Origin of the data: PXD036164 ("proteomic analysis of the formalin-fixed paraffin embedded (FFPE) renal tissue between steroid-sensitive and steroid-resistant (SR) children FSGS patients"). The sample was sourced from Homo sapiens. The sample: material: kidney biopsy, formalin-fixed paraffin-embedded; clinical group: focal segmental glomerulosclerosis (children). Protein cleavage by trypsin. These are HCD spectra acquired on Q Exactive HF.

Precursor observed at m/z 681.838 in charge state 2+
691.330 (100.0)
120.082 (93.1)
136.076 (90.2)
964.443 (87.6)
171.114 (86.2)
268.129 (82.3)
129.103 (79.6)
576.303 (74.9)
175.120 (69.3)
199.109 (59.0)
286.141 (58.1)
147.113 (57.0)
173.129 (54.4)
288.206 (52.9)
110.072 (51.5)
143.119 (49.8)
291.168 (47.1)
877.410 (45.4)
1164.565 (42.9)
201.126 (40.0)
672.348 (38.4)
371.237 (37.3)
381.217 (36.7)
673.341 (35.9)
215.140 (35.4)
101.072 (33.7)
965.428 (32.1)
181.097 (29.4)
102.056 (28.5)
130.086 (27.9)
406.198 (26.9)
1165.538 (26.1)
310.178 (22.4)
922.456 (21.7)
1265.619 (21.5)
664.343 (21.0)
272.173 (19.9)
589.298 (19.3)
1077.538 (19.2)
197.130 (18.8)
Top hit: PTSISWDGLDSGK (confidence 99%)
Modifications: none | Chemical formula: C59H91N15O22 | Calculated monoisotopic mass: 1361.6463 Da | Matched intensity: 59% | Bond coverage: 10 of 12 | Source protein: Phosphatidylethanolamine-binding protein 1 (PEBP1, P30086) | Position in protein: 50-62 | Species: Homo sapiens | Stretches of unproven order: G8-L9, S11-G12
Peak assignments: 147.113 = y1, 291.168 = y3, 406.198 = y4, 576.303 = y6, 691.330 = y7, 877.410 = y8, 964.443 = y9, 1077.538 = y10, 1164.565 = y11, 1265.619 = y12, 199.109 = b2, 286.141 = b3, 672.348 = b6, 129.103 = y1-H2O, 130.086 = y1-NH3, 181.097 = b2-H2O, 268.129 = b3-H2O, 381.217 = b4-H2O, 171.114 = a2, 173.129 = int. SI-CO, 201.126 = int. SI